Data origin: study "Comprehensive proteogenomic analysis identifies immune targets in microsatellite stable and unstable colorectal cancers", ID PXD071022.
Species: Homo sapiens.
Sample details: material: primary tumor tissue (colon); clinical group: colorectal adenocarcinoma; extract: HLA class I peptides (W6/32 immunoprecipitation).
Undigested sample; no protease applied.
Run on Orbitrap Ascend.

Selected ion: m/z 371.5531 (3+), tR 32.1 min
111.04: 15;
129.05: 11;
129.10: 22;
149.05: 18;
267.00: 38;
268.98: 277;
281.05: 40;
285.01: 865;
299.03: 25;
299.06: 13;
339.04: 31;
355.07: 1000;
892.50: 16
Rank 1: APRAAGTVKEL
Confidence: 60%
Neutral mass: 1111.637 Da